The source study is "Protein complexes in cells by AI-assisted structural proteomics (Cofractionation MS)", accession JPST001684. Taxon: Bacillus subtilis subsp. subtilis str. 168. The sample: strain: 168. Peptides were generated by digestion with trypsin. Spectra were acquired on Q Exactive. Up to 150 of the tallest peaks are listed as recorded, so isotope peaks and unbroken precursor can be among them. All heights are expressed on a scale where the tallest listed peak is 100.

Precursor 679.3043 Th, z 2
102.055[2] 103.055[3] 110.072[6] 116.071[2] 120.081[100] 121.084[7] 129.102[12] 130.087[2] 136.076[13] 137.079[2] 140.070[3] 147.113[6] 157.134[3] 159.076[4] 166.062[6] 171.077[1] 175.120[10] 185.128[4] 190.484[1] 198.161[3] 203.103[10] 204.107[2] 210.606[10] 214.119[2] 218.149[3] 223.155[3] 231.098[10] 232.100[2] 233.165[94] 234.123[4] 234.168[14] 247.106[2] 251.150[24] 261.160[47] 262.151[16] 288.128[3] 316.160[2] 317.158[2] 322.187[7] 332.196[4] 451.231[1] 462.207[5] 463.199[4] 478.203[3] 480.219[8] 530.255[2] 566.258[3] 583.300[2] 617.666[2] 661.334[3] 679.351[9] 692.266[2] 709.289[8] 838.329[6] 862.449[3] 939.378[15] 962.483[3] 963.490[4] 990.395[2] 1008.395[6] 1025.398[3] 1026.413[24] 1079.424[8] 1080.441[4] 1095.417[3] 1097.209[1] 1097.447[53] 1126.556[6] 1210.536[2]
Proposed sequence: FLASTENDW[Dioxidation]SR - very likely
PTMs: dioxidation on W9; Monoisotopic mass: 1356.5946 Da; Intensity explained: 73%; Backbone bonds with an ion: 9 of 10; Source protein: Uncharacterized RNA pseudouridine synthase YlyB (ylyB, Q45480); Residues: 20-30; Species: Bacillus subtilis; Observed mass: 1356.594 Da; Order not shown by the fragments: N7-D8
Assignments:
ion	m/z
imm. F	120.08
a2	233.17
y9	1097.45
b2	261.16
y8	1026.41
y2	262.15
y7	939.38
a2 13C	234.17
int(TE-28)	203.10
int(TE)	231.10
y1	175.12
y5	709.29
b9-17	1079.42
y3	480.22
imm. F 13C	121.08
y6	838.33
y8-18	1008.40
y3-18	462.21
int(AS)	159.08
y3-17	463.20
int(LA)	185.13
b3	332.20
int(LA-28)	157.13
int(TE) 13C	232.10
y10	1210.54
y5-17	692.27
int(TE-28) 13C	204.11
imm. E	102.06